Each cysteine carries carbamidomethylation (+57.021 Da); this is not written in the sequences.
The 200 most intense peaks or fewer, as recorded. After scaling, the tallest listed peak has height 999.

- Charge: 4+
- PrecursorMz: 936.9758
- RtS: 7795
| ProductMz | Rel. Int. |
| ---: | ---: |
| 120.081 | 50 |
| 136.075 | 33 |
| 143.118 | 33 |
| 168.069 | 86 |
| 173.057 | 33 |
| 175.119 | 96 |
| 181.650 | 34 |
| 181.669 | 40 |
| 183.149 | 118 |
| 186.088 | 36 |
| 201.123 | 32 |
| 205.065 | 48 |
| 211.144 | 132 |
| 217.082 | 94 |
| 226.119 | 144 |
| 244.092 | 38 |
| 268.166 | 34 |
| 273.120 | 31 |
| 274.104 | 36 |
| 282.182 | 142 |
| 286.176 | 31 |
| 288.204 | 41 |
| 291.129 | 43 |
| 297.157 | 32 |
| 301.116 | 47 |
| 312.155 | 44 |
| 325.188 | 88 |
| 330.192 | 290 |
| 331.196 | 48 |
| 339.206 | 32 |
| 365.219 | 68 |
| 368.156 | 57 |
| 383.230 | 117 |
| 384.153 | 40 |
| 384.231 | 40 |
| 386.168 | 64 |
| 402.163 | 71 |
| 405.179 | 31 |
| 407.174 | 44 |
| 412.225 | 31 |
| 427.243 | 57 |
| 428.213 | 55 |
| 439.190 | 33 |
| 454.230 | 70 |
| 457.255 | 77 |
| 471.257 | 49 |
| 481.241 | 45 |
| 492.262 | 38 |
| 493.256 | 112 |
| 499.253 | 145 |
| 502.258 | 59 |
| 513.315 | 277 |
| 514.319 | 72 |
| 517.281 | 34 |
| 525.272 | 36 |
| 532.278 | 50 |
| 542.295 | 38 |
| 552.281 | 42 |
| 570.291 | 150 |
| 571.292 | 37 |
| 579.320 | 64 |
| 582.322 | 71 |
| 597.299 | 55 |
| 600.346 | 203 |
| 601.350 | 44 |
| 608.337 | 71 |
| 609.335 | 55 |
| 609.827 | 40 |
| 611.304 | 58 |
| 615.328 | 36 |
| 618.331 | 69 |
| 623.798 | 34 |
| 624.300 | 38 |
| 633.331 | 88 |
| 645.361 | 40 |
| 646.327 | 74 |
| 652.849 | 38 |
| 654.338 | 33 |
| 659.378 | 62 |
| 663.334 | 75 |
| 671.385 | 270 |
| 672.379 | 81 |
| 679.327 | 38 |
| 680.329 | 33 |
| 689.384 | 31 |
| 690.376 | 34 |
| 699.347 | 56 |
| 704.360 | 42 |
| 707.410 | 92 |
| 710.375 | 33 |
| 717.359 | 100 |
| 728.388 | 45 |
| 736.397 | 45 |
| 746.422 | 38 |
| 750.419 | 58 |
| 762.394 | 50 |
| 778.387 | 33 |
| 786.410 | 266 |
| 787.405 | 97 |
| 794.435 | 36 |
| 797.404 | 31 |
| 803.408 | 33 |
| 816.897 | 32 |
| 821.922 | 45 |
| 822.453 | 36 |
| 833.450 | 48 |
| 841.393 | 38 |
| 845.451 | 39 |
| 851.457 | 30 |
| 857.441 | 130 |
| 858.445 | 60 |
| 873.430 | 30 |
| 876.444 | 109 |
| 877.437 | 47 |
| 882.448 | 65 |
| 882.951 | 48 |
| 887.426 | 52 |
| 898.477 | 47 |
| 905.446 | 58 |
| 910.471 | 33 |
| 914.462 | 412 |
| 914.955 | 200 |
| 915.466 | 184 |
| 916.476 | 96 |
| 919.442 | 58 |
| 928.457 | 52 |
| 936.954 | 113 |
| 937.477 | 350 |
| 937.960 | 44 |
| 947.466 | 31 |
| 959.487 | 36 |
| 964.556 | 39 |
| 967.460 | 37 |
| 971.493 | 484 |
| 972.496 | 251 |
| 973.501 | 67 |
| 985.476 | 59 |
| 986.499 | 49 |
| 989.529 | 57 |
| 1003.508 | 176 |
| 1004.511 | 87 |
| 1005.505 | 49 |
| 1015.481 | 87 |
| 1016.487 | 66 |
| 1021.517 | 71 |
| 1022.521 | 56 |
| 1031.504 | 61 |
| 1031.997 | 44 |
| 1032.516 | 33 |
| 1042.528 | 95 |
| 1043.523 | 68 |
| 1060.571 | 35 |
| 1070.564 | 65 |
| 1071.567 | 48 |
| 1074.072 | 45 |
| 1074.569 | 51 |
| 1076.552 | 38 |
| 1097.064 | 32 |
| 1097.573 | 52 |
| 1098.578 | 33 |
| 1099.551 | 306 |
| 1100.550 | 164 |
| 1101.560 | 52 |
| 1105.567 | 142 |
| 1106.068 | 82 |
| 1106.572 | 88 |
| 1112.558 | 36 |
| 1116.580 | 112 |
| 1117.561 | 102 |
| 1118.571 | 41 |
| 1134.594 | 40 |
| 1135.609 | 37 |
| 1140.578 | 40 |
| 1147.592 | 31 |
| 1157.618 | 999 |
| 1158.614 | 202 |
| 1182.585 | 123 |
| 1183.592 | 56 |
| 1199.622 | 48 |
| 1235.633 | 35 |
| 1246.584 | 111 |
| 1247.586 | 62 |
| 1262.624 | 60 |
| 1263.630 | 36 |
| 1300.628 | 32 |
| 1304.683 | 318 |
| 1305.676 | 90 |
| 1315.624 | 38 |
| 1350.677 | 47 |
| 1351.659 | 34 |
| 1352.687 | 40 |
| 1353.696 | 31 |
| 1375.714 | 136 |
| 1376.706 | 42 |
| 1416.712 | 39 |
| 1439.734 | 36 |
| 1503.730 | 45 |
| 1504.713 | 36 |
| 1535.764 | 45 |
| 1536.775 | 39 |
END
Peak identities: 175.119 [y1]; 288.204 [y2]; 513.315 [y4]; 600.346 [y5]; 671.385 [y6]; 786.410 [y7]; 857.441 [y8]; 914.462 [y9]; 971.493 [y10]; 1042.528 [y11]; 1099.551 [y12]; 1246.584 [y13]; 623.798 [y13^2+]; 1503.730 [y16]; 1105.567 [y23^2+]; 211.144 [b2]; 532.278 [b5]; 645.361 [b6]; 833.450 [b8]; 1021.517 [b10]; 1134.594 [b11]; 1350.677 [b13]; 1535.764 [b15]; 1182.585 [y13-CH4SO]; 1352.687 [y15-CH4SO]; 905.446 [y19-H2O^2+]; 1097.064 [y23-NH3^2+]; 1003.508 [b10-H2O]; 183.149 [a2]; 186.088 [int GAG]; 244.092 [int GAD]; 268.166 [int LAT-H2O]; 274.104 [int TDG]; 282.182 [int PLA]; 286.176 [int LAT]; 301.116 [int DGQ]; 325.188 [int PQV]; 339.206 [int QPL]; 383.230 [int PLAT]; 402.163 [int TDGQ]; 405.179 [int SGIM[Oxidation]]; 582.322 [int PQVSGI]; 608.337 [int PLATPQ]; 120.081 [immonium F]; 384.231 [int PLAT 13C]; 514.319 [y4 13C]; 601.350 [y5 13C]; 609.335 [int PLATPQ 13C]; 624.300 [y13^2+ 13C]; 858.445 [y8 13C]; 915.466 [y9 13C]; 916.476 [y9 13C2]; 972.496 [y10 13C]; 973.501 [y10 13C2]; 1004.511 [b10-H2O 13C]; 1022.521 [b10 13C]; 1043.523 [y11 13C]; 1097.573 [y23-NH3^2+ 13C]; 1100.550 [y12 13C]; 1101.560 [y12 13C2]; 1106.068 [y23^2+ 13C]; 1106.572 [y23^2+ 13C2]; 1183.592 [y13-CH4SO 13C]; 1247.586 [y13 13C]; 1353.696 [y15-CH4SO 13C]; 1536.775 [b15 13C]
Candidates:
1) LPSFSLTSTSITDGQPLATPQVSGIM[Oxidation]GAGGADASPQLR (confidence 99%)
Modifications: oxidation on M26
Precursor mass error: +1.7 ppm
Matched intensity: 42%
Bonds covered: 21 of 37
Protein: UPF0098 protein Rv2140c (Rv2140c, P9WFN1)
Species: Mycobacterium tuberculosis

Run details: Sample source (organism): Mycobacterium tuberculosis H37Rv. The digest was prepared with trypsin. Instrument = Orbitrap Eclipse.